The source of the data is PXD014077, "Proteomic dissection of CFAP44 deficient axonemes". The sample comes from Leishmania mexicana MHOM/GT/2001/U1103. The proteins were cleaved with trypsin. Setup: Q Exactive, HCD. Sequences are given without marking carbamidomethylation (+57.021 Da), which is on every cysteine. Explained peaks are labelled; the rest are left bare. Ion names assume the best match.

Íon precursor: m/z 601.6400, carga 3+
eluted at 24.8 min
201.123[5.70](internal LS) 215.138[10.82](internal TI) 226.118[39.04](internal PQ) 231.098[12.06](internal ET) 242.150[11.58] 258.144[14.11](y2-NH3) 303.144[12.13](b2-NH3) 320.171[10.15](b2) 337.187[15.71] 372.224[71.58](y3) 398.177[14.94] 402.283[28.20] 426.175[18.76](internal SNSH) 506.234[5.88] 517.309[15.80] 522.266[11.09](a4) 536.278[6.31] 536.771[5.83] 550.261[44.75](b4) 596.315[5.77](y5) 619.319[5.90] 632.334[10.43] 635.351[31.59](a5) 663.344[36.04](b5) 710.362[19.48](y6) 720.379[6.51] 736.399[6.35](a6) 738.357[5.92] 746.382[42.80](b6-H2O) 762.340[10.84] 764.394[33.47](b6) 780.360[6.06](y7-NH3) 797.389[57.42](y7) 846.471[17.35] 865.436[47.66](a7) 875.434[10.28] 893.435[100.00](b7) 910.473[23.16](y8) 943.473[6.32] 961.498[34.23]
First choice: YRETITELSNSHPQK
Certainty: 0.99
Alternative assignments: none found
Mods: none | Formula: C77H123N23O27 | Calculated mass: 1801.8959 Da | Mass error: +1.3 ppm | Intensity explained: 76% | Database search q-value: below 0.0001 | Protein: MIF4G domain-containing protein (LMXM_10_1080, E9ANB8) | Protein positions: 363-377 | Species: Leishmania mexicana | Precursor neutral mass: 1801.898 Da | Order not fixed by the main ion series: Y1-R2, E3-T4, S11-H12, P13-K15
Looks chimeric with: LQDTLDDVRK, 2+, precursor 601.82. Ions: 242.150 (b2) | 402.283 (y3) | 517.309 (y4) | 632.334 (y5) | 846.471 (y7) | 961.498 (y8)